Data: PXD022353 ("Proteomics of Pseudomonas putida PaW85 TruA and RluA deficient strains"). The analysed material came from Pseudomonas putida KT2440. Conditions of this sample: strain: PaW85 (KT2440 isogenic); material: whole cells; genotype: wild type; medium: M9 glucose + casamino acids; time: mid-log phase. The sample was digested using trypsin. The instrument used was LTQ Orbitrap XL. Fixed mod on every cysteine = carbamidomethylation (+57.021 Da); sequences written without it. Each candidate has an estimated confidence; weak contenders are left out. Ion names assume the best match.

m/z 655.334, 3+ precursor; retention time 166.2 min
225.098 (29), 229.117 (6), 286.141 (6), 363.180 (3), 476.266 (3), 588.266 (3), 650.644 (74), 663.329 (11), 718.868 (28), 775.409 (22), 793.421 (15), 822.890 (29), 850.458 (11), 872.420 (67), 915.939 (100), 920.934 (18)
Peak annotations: {"b3": 286.141, "y3": 363.180, "y4": 476.266, "y13^2": 718.868, "y14^2": 775.409, "y7": 850.458}
Matches:
1. ADVELGGTDQKFNLLMGR (90%)
Modifications: none
Chemical formula: C84H138N24O28S
Calculated mass: 1962.9833 Da
Intensity explained: 17%
Bonds covered: 6 of 17
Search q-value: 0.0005
From protein: Tyrosine--tRNA ligase (tyrS, Q88QQ2)
Protein positions: 182-199
Organism: Pseudomonas putida
Observed mass: 1962.980 Da
Order not shown by the fragments: A1-V3, G6-K11, F12-L14, M16-R18